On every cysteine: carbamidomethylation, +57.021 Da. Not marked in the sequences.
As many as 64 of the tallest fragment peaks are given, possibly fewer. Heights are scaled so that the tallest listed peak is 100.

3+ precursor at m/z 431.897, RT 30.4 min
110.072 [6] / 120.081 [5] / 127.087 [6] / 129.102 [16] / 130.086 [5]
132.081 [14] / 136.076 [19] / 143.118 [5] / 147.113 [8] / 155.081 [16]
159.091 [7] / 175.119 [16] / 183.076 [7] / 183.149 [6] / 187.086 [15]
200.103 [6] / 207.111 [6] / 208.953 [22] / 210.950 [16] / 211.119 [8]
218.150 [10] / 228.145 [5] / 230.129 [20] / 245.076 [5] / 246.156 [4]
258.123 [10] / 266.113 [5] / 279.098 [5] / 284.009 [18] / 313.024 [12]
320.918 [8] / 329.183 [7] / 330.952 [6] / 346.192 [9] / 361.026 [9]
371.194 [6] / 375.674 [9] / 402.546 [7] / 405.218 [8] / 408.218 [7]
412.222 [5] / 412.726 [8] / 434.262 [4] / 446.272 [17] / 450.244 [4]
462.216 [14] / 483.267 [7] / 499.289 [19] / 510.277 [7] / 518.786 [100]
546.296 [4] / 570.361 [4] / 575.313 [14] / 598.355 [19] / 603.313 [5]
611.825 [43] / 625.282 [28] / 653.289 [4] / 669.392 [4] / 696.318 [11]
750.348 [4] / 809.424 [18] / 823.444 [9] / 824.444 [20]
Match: AWARPHESLAR
Certainty: 0.99
Calculated monoisotopic mass: 1292.6738 Da; Backbone bonds with an ion: 8 of 10; Protein match: Polyamine deacetylase HDAC10 (HDAC10, Q969S8); Protein's organism: Homo sapiens
Ion assignments: 110.07 (H immonium) | 159.09 (W immonium) | 175.12 (y1) | 228.15 (y2-H2O) | 230.13 (a2) | 246.16 (y2) | 258.12 (b2) | 346.19 (y9 3+) | 405.22 (y7 2+) | 408.22 (y10 3+) | 446.27 (y4) | 483.27 (y8 2+) | 510.28 (y9-NH3 2+) | 518.79 (y9 2+) | 575.31 (y5) | 603.31 (y10-NH3 2+) | 611.83 (y10 2+) | 809.42 (y7)

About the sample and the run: Source species: Homo sapiens. Peptides were fragmented with HCD.